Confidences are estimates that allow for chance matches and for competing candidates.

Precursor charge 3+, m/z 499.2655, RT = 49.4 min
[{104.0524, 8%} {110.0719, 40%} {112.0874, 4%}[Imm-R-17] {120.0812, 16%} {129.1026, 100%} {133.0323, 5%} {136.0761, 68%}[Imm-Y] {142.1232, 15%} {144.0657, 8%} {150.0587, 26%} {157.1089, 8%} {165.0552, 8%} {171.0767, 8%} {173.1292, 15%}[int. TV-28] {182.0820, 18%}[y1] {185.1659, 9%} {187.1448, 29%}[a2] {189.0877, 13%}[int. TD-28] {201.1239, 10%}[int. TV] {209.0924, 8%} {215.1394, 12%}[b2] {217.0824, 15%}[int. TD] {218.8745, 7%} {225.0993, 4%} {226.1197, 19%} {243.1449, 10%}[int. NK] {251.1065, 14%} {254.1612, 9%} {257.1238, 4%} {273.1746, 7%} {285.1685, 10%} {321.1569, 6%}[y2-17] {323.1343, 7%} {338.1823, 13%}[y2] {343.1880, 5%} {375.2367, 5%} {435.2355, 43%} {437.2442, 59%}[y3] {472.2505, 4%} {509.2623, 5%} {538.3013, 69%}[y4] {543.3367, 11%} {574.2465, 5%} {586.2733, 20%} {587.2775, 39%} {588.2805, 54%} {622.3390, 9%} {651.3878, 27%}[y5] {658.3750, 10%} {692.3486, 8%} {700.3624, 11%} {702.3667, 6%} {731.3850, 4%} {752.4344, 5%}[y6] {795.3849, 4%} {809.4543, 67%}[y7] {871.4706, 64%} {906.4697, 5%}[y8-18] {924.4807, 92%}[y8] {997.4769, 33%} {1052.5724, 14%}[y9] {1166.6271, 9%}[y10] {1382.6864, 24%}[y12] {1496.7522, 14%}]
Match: ITDNKDGTITVRY
Reliability: 0.99
Molecular formula: C64H106N18O23
Calculated mass: 1494.7678 Da
Precursor error: +4.6 ppm
Matched intensity: 46%
Backbone bonds with an ion: 12 of 12
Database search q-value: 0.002
Protein: Filamin-C (FLNC, Q14315)
Location: 1814-1826
Neutral mass: 1494.775 Da

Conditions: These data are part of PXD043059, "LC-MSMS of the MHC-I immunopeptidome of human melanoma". Sample origin: Homo sapiens. Sample conditions: extract: MHC class I immunoprecipitated peptides. Keep in mind that nobody digested this sample with a protease before measuring it. Run on orbitrap.